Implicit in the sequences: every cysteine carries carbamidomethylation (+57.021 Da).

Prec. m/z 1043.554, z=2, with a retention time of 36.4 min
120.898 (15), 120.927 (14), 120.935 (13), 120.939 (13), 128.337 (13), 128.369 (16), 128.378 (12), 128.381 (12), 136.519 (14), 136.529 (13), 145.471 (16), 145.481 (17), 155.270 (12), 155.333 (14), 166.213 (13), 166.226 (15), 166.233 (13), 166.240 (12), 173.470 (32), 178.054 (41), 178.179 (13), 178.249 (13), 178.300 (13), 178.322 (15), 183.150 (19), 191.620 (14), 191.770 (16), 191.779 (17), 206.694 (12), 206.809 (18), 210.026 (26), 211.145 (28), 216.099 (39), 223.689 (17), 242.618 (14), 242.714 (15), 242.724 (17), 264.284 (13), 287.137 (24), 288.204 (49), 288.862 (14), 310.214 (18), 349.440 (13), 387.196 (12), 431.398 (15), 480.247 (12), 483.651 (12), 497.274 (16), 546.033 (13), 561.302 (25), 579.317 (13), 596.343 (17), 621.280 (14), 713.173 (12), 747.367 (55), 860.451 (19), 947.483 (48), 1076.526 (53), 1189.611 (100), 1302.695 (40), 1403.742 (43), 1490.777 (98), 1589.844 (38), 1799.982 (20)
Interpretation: TNAPIVSTIIESLGETGDLR
Estimated confidence: 99%
Molecular formula: C89H152N24O33
Calculated mass: 2085.0954 Da
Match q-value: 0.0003
Order taken from the database: T1-N2, P4-I5, G14-E15, T16-D18, L19-R20
Peak annotations: 183.150 (internal-PI-28), 211.145 (internal-PI), 216.099 (b2), 287.137 (b3), 288.204 (y2), 310.214 (internal-PIV), 480.247 (b5-17), 497.274 (b5), 561.302 (y5), 579.317 (b6-17), 596.343 (b6), 747.367 (y7), 860.451 (y8), 947.483 (y9), 1076.526 (y10), 1189.611 (y11), 1302.695 (y12), 1403.742 (y13), 1490.777 (y14), 1589.844 (y15), 1799.982 (y17)

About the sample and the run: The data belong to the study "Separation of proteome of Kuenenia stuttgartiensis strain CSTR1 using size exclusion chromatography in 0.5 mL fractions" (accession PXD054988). Organism of origin: Candidatus Kuenenia stuttgartensis. The sample: run type: fraction series; strain: CSTR1; material: cell extract; extract: size exclusion fraction F3 (0.5 mL); fraction: F3. Cleavage enzyme: trypsin. MS instrument: Orbitrap Fusion | fragmentation: HCD.